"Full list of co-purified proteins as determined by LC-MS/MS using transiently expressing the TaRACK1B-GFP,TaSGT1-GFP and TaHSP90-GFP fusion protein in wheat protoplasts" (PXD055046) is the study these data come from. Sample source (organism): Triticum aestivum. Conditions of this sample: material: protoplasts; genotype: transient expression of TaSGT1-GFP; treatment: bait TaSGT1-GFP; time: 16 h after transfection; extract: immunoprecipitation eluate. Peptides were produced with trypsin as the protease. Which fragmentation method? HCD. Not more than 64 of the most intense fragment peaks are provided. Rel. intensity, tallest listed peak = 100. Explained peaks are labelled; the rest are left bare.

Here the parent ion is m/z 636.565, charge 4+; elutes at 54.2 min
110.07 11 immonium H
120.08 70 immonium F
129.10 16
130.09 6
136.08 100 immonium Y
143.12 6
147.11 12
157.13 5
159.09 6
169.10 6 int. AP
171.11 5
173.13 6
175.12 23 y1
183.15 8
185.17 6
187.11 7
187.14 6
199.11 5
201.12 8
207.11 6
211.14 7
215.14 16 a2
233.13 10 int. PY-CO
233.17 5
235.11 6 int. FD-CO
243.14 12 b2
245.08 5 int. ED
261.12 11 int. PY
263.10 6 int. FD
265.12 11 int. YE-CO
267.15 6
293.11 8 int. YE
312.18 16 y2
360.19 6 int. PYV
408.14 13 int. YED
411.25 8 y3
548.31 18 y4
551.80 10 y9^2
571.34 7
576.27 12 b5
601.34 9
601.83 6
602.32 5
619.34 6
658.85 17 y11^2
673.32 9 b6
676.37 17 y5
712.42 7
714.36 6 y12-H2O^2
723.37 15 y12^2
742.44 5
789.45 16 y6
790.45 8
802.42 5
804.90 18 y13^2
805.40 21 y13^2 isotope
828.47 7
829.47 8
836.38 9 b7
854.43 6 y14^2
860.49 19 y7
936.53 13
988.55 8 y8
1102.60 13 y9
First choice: LEFDAPYVYEDVNQAIQHVHR [99%]
Elemental formula: C115H167N31O35; Share of listed intensity explained: 72%; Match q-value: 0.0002; Precursor neutral mass: 2542.231 Da; Order not shown by the fragments: L1-E2, F3-A5, D11-V12